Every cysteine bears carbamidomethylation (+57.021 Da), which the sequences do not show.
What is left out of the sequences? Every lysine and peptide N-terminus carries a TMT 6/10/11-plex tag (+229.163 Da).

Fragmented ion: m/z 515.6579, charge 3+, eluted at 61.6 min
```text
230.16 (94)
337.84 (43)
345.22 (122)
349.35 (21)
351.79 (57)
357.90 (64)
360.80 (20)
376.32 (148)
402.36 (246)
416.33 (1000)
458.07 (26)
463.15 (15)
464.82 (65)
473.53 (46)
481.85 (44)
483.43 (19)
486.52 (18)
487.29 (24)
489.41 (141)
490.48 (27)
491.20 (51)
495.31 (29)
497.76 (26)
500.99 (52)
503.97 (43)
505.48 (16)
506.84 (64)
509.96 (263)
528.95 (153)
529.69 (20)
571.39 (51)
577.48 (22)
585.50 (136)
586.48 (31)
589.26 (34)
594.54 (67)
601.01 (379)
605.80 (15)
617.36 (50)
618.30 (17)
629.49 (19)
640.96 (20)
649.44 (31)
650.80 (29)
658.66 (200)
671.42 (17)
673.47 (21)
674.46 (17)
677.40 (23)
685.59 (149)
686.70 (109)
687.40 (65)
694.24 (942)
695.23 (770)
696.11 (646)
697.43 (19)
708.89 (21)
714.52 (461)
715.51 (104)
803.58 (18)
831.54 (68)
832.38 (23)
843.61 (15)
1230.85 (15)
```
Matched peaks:
b3^2	416.33
y4	714.52
y6^2	601.01
p-18^3	509.96
b5^2	528.95
b2-17	685.59
y1	376.32
y2	489.41
b6^2	585.50
b1	345.22
y4 13C	715.51
b3	831.54
b4^2	464.82
y4^2	357.90
b2^2	351.79
y3	617.36
y2 13C	490.48
b3 13C	832.38
y3 13C	618.30
y5	843.61
Peptide: DKEPQLK - firm, 99%
PTMs: only the fixed ones
Explained intensity: 46%
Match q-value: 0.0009
Protein match: Triadin (Trdn, E9Q9K5)
Location: 482-488
Species: Mus musculus
Precursor neutral mass: 1543.952 Da
Order taken from the database: none

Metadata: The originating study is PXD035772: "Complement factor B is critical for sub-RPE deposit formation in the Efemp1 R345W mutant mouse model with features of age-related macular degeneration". Sample origin: Mus musculus. Protease for the digest: trypsin. Acquired on Orbitrap Fusion Lumos with CID. Expect fragment mass errors of up to 0.5 m/z.